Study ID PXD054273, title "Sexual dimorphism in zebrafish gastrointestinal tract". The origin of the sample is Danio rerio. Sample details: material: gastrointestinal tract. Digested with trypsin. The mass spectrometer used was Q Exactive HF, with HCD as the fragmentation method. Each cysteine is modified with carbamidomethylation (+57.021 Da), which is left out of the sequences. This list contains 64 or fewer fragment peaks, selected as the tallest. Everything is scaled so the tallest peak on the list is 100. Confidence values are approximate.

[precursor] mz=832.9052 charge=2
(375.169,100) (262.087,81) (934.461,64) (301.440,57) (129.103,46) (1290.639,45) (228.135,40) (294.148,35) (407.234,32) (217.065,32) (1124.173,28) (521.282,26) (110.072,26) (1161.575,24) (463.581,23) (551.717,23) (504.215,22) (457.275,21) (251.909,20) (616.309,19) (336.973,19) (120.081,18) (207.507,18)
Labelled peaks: 294.148 [y2] | 407.234 [y3] | 521.282 [y4] | 934.461 [y8] | 1161.575 [y10] | 1290.639 [y11] | 262.087 [b2] | 375.169 [b3] | 504.215 [b4] | 129.103 [y1-H2O] | 457.275 [y4-CH4SO] | 228.135 [internal NL]
Proposed peptides: {"M[+15.9949]NLEQVNDAINLM[+15.9949]K": "99%"}
PTMs: oxidation on M1 and oxidation on M13
Molecular formula: C68H117N19O25S2
Calculated monoisotopic mass: 1663.7909 Da
Mass error: +2.9 ppm
Explained intensity: 66%
Backbone bonds with an ion: 7 of 13
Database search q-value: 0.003
Source protein: Alcohol dehydrogenase 8a (adh8a, Q6P0S5)
Location: 351-364
Measured neutral mass: 1663.796 Da
Order not shown by the fragments: M1-N2, Q5-V6, N7-I10, M13-K14